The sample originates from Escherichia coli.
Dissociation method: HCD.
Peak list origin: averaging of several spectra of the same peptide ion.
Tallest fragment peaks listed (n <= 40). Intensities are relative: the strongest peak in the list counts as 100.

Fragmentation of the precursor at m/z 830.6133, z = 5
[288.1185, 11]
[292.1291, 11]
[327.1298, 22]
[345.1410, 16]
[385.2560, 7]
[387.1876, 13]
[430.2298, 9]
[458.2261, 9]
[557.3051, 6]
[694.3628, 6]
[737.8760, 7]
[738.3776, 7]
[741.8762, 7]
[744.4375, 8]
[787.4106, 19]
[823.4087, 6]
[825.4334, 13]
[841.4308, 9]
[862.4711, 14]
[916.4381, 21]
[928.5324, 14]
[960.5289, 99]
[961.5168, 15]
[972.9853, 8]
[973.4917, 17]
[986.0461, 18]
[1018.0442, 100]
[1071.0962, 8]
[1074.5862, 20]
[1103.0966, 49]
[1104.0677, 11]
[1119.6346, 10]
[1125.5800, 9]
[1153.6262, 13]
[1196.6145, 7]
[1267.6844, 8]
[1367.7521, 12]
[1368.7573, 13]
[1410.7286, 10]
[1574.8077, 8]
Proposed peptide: C[Carbamidomethyl]LVPFGLHHIWNVPFQMQIGEYTNAAGQVFHGDIPR - fairly confident
Molecular formula: C191H278N52O49S2
Bonds covered: 13 of 35
Stretches of unproven order: C1-L7, H8-N12, V13-Q16, M17-Q18, G20-E21, T23-A25, G27-V29, G32-D33, I34-R36
Peak assignments: [(385.2560, "y3"), (557.3051, "y5"), (694.3628, "y6"), (737.8760, "b12++"), (738.3776, "b12++ M+1"), (741.8762, "y14++"), (787.4106, "b7"), (823.4087, "y15++"), (841.4308, "y7"), (916.4381, "y17++"), (972.9853, "y18++"), (973.4917, "b16++"), (1125.5800, "y10"), (1196.6145, "y11")]